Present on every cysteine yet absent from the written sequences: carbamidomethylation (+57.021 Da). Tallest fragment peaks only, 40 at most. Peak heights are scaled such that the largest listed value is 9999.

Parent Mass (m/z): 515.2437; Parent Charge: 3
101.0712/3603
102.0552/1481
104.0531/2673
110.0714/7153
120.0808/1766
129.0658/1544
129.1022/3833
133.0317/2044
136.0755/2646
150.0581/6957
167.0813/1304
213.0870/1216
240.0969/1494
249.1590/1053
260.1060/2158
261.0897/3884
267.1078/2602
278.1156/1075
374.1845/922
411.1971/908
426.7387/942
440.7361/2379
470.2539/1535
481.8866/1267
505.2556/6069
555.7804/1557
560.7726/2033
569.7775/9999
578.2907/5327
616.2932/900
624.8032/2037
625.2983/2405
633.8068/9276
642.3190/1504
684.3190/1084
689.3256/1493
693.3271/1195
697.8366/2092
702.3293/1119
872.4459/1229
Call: HEKRSELEEQQM
Confidence: 99%
Modifications: none
Formula: C62H102N20O24S
Theoretical neutral mass: 1542.7097 Da
Explained intensity: 66%
Precursor neutral mass: 1542.709 Da
Specificity: one end was not made by the enzyme
Order not shown by the fragments: H1-E2, K3-L7
Identified fragments:
101.07 → immonium Q
102.06 → immonium E
104.05 → immonium M
110.07 → immonium H
150.06 → y1
260.11 → y2-H2O
261.09 → y2-NH3
267.11 → b2
278.12 → y2
440.74 → b7^2+
505.26 → b8^2+
560.77 → b9-H2O^2+
569.78 → b9^2+
624.80 → b10-H2O^2+
625.30 → b10-NH3^2+
633.81 → b10^2+
689.33 → b11-NH3^2+
697.84 → b11^2+

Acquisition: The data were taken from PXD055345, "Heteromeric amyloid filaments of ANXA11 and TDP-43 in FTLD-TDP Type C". Taxon: Homo sapiens. Experimental condition: material: prefrontal cortex, sarkosyl-insoluble filament extract; clinical group: FTLD-TDP type C; extract: sarkosyl-insoluble, chymotrypsin digest; fraction: 1. Enzymatic digestion was performed using chymotrypsin. The fragmentation method was HCD, and the measurements were made on Q Exactive Plus.